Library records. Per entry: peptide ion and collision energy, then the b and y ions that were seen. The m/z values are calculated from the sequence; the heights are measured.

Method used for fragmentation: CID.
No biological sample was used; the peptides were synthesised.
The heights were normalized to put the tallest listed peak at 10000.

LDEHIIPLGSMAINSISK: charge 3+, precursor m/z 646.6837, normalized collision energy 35
229.118; 91 "b2"
234.145; 1027 "y2"
248.114; 48 "b4^2+"
331.198; 108 "y6^2+"
347.229; 654 "y3"
358.161; 220 "b3"
361.198; 157 "b6^2+"
366.716; 309 "y7^2+"
409.724; 981 "b7^2+"
432.236; 990 "y8^2+"
434.261; 1689 "y4"
466.266; 993 "b8^2+"
475.752; 760 "y9^2+"
494.777; 499 "b9^2+"
495.220; 1636 "b4"
504.263; 425 "y10^2+"
538.293; 2683 "b10^2+"
548.304; 5054 "y5"
603.813; 3301 "b11^2+"
608.304; 996 "b5"
609.332; 5732 "y12^2+"
639.332; 2361 "b12^2+"
661.388; 9434 "y6"
665.874; 347 "y13^2+"
695.874; 5459 "b13^2+"
721.388; 4001 "b6"
722.416; 1508 "y14^2+"
732.425; 10000 "y7"
752.895; 2179 "b14^2+"
796.411; 1295 "b15^2+"
818.441; 432 "b7"
852.953; 4446 "b16^2+"
855.466; 489 "y16^2+"
863.466; 1720 "y8"
896.469; 2512 "b17^2+"
912.980; 186 "y17^2+"
931.525; 1439 "b8"
950.498; 359 "y9"
988.546; 681 "b9"
1007.519; 1113 "y10"
1075.578; 1508 "b10"
1120.603; 58 "y11"
1206.619; 129 "b11"
1217.656; 43 "y12"
1277.656; 207 "b12"
1330.740; 9 "y13"
1390.740; 9 "b13"

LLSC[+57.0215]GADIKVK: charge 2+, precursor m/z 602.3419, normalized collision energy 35
227.175; 1021 "b2"
246.181; 494 "y2"
314.207; 516 "b3"
337.216; 27 "y6^2+"
374.276; 847 "y3"
445.742; 804 "y8^2+"
474.238; 331 "b4"
479.755; 100 "b9^2+"
487.360; 2976 "y4"
489.258; 10000 "y9^2+"
529.289; 104 "b10^2+"
531.260; 151 "b5"
545.800; 2573 "y10^2+"
602.297; 14 "b6"
602.387; 14 "y5"
673.424; 578 "y6"
717.324; 1537 "b7"
730.446; 3455 "y7"
830.408; 685 "b8"
890.476; 1780 "y8"
958.503; 342 "b9"
977.508; 7065 "y9"
1057.571; 1461 "b10"
1090.593; 113 "y10"

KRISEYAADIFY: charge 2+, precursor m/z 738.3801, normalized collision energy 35
285.203; 152 "b2"
329.150; 2419 "y2"
389.216; 52 "b6^2+"
398.287; 146 "b3"
424.735; 281 "b7^2+"
442.234; 317 "y3"
460.253; 362 "b8^2+"
485.319; 104 "b4"
517.767; 3206 "b9^2+"
557.261; 1281 "y4"
574.309; 4827 "b10^2+"
614.362; 817 "b5"
628.298; 95 "y5"
647.843; 10000 "b11^2+"
674.333; 32 "y11^2+"
699.335; 107 "y6"
777.425; 811 "b6"
848.462; 1058 "b7"
862.398; 174 "y7"
919.500; 1226 "b8"
991.441; 8 "y8"
1034.526; 2954 "b9"
1078.473; 33 "y9"
1147.611; 3796 "b10"
1191.557; 36 "y10"
1294.679; 203 "b11"
1347.658; 149 "y11"

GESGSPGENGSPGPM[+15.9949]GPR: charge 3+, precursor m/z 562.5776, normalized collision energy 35
175.119; 988 "y1"
187.071; 1022 "b2"
315.655; 1164 "y6^2+"
329.193; 485 "y3"
364.181; 10000 "y7^2+"
418.157; 1570 "b5"
436.208; 701 "y9^2+"
493.230; 667 "y10^2+"
515.210; 2986 "b6"
557.751; 780 "y11^2+"
573.281; 1410 "y5"
586.262; 406 "y12^2+"
630.303; 1344 "y6"
634.788; 1270 "y13^2+"
678.304; 357 "y14^2+"
727.356; 7046 "y7"
750.331; 1619 "y16^2+"
815.317; 724 "b9"
871.409; 304 "y9"
959.370; 1132 "b11"

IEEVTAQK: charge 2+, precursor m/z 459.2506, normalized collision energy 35
147.113; 100 "y1"
224.132; 17 "y4^2+"
243.134; 3259 "b2"
273.666; 16 "y5^2+"
275.171; 140 "y2"
338.187; 33 "y6^2+"
346.208; 527 "y3"
372.177; 939 "b3"
402.709; 995 "y7^2+"
447.256; 1490 "y4"
471.245; 357 "b4"
546.325; 1793 "y5"
572.293; 154 "b5"
643.330; 127 "b6"
675.367; 10000 "y6"
771.388; 208 "b7"
804.410; 878 "y7"

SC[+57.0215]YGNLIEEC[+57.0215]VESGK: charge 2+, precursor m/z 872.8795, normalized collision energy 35
248.070; 80 "b2"
291.166; 594 "y3"
411.133; 286 "b3"
420.209; 913 "y4"
468.155; 176 "b4"
469.200; 29 "y8^2+"
519.277; 551 "y5"
582.198; 354 "b5"
582.284; 354 "y10^2+"
639.306; 80 "y11^2+"
679.308; 2358 "y6"
695.282; 2000 "b6"
749.348; 2805 "y13^2+"
808.351; 4360 "y7"
808.366; 4360 "b7"
829.363; 404 "y14^2+"
937.393; 10000 "y8"
937.408; 10000 "b8"
1050.477; 7837 "y9"
1066.451; 654 "b9"
1163.561; 2146 "y10"
1226.482; 298 "b10"
1277.604; 1027 "y11"
1325.550; 876 "b11"
1334.626; 2499 "y12"
1454.593; 1064 "b12"
1497.689; 1741 "y13"
1541.625; 430 "b13"
1598.646; 169 "b14"
1657.720; 3 "y14"

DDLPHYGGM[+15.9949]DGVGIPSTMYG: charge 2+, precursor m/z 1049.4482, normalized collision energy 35
344.145; 11 "b3"
370.143; 57 "y3"
441.198; 16 "b4"
471.191; 62 "y4"
558.223; 48 "y5"
559.216; 43 "b10^2+"
578.257; 49 "b5"
587.727; 111 "b11^2+"
637.261; 175 "b12^2+"
655.276; 6284 "y6"
722.314; 54 "b14^2+"
741.320; 171 "b6"
768.360; 229 "y7"
798.342; 83 "b7"
814.357; 46 "b16^2+"
825.381; 599 "y8"
829.353; 47 "y16^2+"
855.363; 79 "b8"
864.880; 340 "b17^2+"
877.879; 445 "y17^2+"
924.450; 118 "y9"
930.401; 1417 "b18^2+"
934.421; 307 "y18^2+"
981.471; 284 "y10"
991.935; 206 "y19^2+"
1011.932; 1592 "b19^2+"
1096.498; 80 "y11"
1117.426; 387 "b10"
1174.447; 117 "b11"
1243.533; 21 "y12"
1273.515; 1650 "b12"
1300.555; 52 "y13"
1330.537; 274 "b13"
1357.576; 117 "y14"
1443.621; 10000 "b14"
1520.640; 54 "y15"
1540.674; 53 "b15"
1627.706; 192 "b16"
1657.698; 18 "y16"
1728.753; 109 "b17"
1754.751; 22 "y17"
1859.794; 20 "b18"

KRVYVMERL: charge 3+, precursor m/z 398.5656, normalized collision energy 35
132.102; 305 "y1"
143.105; 69 "b2^2+"
209.126; 25 "y3^2+"
274.647; 1304 "y4^2+"
285.203; 515 "b2"
288.203; 338 "y2"
323.705; 1405 "b5^2+"
324.181; 1405 "y5^2+"
384.272; 651 "b3"
389.226; 10000 "b6^2+"
417.246; 2180 "y3"
455.247; 100 "y7^2+"
533.297; 697 "y8^2+"
547.335; 447 "b4"
548.286; 4575 "y4"
646.404; 219 "b5"
647.354; 679 "y5"
777.444; 9 "b6"
810.418; 27 "y6"
909.486; 6 "y7"